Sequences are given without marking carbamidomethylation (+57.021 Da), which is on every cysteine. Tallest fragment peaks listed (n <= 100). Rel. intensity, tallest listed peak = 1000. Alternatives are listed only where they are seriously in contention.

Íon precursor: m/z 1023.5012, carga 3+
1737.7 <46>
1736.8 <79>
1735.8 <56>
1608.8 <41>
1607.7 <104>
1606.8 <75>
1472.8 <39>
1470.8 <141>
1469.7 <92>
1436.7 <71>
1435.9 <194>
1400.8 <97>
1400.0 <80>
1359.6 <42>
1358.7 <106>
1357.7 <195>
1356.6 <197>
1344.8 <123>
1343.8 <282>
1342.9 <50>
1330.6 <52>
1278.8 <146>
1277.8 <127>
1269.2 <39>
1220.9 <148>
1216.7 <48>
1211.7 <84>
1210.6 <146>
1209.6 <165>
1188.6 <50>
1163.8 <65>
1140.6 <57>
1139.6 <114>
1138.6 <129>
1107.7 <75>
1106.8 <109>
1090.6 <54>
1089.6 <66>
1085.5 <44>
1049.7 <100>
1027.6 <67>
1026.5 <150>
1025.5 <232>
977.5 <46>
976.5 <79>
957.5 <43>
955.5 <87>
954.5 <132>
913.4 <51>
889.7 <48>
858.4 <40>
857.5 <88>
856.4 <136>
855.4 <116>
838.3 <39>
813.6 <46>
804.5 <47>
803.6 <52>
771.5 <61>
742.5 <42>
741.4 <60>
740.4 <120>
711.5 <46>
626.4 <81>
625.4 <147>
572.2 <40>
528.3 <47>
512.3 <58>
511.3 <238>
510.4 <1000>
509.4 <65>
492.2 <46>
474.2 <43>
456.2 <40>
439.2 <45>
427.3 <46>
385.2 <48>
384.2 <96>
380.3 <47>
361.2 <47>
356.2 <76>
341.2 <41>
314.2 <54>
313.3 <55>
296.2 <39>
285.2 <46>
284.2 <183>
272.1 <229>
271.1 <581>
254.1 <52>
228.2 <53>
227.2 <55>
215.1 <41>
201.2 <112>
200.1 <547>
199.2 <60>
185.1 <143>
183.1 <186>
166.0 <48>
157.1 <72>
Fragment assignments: 185.1 is y1 +R[Label:13C(6)15N(4)], 284.2 is y2 +V, 510.4 is y4 +PE, 625.4 is y5 +D, 313.3 is y5^2, 740.4 is y6 +D, 855.4 is y7 +D, 954.5 is y8 +V, 1025.5 is y9 +A, 1138.6 is y10 +L, 1209.6 is y11 +A, 1356.6 is y12 +F, 1469.7 is y13 +L, 1606.8 is y14 +H, 1735.8 is y15 +E, 1106.8 is y19^2, 1277.8 is y22^2 +DNI, 1400.0 is y24^2 +LM, 200.1 is b2 +AQ, 271.1 is b3 +A, 384.2 is b4 +L, 492.2 is y4-H2O, 838.3 is y7-NH3, 183.1 is b2-NH3, 254.1 is b3-NH3, 356.2 is a4, 511.3 is y4 isotope, 741.4 is y6 isotope, 955.5 is y8 isotope, 1026.5 is y9 isotope, 1139.6 is y10 isotope, 1210.6 is y11 isotope, 1357.7 is y12 isotope
Possible peptides:
#1 AQALMDNIDTFIEHLFALAVDDDPEVR[Label:13C(6)15N(4)], 0.99
Molecular formula: C129[13C]6H208N30[15N]4O45S | Precursor mass error: -0.6 ppm | Matched intensity: 55% | Protein match: Transportin-2 (TNPO2, O14787) | Taxon: Homo sapiens | Measured neutral mass: 3067.482 Da

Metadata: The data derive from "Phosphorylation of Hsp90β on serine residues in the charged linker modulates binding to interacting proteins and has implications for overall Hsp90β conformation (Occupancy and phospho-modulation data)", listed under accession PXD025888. Sample organism: Homo sapiens. The measurements were made on Orbitrap Fusion. Expect fragment mass errors of up to 0.5 m/z.